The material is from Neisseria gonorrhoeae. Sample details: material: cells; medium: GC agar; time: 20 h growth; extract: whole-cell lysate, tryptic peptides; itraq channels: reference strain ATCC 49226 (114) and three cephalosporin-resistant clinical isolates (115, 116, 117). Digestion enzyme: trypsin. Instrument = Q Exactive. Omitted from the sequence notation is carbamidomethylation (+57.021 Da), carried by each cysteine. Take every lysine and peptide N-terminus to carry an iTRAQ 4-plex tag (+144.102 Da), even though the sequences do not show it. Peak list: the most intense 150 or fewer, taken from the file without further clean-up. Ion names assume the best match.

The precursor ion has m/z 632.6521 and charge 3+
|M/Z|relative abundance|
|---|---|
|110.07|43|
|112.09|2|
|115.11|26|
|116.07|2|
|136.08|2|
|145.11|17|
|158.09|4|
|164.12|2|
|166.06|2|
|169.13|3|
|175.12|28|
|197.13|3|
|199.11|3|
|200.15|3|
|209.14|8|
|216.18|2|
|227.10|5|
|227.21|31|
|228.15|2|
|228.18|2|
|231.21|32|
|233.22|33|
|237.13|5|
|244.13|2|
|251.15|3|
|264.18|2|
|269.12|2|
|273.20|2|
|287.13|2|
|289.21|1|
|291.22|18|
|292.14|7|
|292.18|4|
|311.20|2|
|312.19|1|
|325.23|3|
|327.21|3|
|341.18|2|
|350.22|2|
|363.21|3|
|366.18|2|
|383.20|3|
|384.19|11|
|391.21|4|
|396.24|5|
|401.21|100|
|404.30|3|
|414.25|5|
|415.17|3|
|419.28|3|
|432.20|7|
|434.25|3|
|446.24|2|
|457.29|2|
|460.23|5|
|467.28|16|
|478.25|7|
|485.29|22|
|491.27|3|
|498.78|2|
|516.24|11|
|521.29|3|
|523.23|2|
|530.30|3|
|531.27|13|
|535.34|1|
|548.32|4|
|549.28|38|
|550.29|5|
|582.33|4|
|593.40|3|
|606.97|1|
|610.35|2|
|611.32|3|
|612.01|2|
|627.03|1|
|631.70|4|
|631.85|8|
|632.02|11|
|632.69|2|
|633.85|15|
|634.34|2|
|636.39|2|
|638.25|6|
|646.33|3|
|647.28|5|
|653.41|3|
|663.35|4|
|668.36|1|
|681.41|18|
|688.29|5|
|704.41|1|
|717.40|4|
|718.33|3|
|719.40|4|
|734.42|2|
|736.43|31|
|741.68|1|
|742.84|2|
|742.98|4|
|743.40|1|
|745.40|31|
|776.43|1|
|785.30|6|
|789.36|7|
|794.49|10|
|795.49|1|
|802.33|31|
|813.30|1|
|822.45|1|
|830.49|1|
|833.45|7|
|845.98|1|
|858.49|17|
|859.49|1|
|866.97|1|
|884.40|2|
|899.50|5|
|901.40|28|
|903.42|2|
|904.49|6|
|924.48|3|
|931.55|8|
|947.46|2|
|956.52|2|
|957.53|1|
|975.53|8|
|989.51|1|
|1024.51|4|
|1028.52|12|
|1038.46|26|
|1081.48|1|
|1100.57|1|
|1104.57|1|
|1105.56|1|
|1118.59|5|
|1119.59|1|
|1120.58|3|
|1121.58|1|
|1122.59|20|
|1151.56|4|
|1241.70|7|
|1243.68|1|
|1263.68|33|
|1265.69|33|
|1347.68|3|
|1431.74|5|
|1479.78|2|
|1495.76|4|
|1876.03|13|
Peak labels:
| m/z | ion |
|---|---|
| 110.07 | imm. H |
| 112.09 | imm. R-NH3 |
| 115.11 | reporter ion |
| 145.11 | tag ion |
| 158.09 | y1-NH3 |
| 169.13 | int PV-CO |
| 175.12 | y1 |
| 197.13 | int PV |
| 199.11 | int PE-CO |
| 209.14 | int HV-CO |
| 227.10 | int PE |
| 237.13 | int HV |
| 251.15 | int IH |
| 287.13 | y2-NH3 |
| 292.14 | b1 |
| 327.21 | b2-CH4SO |
| 350.22 | int VIH |
| 363.21 | a2 |
| 383.20 | y3-H2O |
| 384.19 | y3-NH3 |
| 391.21 | b2 |
| 401.21 | y3 |
| 414.25 | b3-CH4SO |
| 460.23 | b3-H2O |
| 478.25 | b3 |
| 485.29 | b4-CH4SO |
| 516.24 | y4 |
| 521.29 | a4 |
| 531.27 | b4-H2O |
| 549.28 | b4 |
| 550.29 | b4 iso1 |
| 582.33 | b5-CH4SO |
| 611.32 | parent-CH4SO+++ |
| 646.33 | b5 |
| 681.41 | b6-CH4SO |
| 688.29 | y6 |
| 745.40 | b6 |
| 785.30 | y7-NH3 |
| 794.49 | b7-CH4SO |
| 795.49 | b7-CH4SO iso1 |
| 802.33 | y7 |
| 830.49 | a7 |
| 858.49 | b7 |
| 859.49 | b7 iso1 |
| 901.40 | y8 |
| 931.55 | b8-CH4SO |
| 1038.46 | y9 |
| 1265.69 | b11 |
| 1347.68 | y12 |
| 1431.74 | b13-CH4SO |
Interpretation: M(ox)VSAPVIHVNGDDPER
Confidence in the match: confident
Chemical formula: C77[13C]3H130N23[15N]O27S | Error: +0.8 ppm | Share of listed intensity explained: 56% | Backbone bonds with an ion: 14 of 15 | Organism: Neisseria gonorrhoeae | Neutral mass: 1894.934 Da | Order taken from the database: P14-E15